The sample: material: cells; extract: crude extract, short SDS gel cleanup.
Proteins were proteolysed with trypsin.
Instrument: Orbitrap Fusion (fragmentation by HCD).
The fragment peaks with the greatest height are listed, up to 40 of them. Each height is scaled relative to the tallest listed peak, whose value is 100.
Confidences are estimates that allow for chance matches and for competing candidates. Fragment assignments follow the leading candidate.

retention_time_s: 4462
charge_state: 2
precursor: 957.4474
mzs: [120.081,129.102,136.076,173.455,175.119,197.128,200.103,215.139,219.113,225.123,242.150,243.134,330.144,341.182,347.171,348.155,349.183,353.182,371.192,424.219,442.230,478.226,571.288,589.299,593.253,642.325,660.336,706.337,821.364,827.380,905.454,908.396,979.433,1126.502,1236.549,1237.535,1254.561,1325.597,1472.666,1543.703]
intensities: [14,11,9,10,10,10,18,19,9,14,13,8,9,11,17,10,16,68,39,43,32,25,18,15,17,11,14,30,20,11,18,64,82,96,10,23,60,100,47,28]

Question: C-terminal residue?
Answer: Arginine, i.e. R.

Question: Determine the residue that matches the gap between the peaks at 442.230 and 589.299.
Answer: They sit 147.069 apart, and that matches phenylalanine (F) (residue mass 147.068).

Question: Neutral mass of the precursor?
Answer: 1912.880 Da, calculated as (m/z − 1.00728) × 2.

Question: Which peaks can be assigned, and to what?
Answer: 1325.597: y12, 1126.502: y10, 979.433: y9, 353.182: b3-H2O, 908.396: y8, 1254.561: y11, 1472.666: y13, 424.219: b4-H2O, 371.192: b3, 442.230: b4, 706.337: y6, 1543.703: y14, 478.226: y4, 1237.535: y11-NH3, 821.364: y7, 215.139: a2, 200.103: internal QA, 571.288: b5-H2O, 347.171: internal QAF, 593.253: y5, 349.183: y3, 589.299: b5, 120.081: imm F, 225.123: b2-H2O, 660.336: b6, 242.150: internal LQ, 642.325: b6-H2O, 827.380: y15-H2O²⁺, 1236.549: y11-H2O, 175.119: y1, 219.113: internal AF, 243.134: b2

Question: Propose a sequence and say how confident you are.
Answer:
  ELQAFAQFASDLDESSR, probability 99%

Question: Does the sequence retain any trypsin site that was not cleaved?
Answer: None were missed.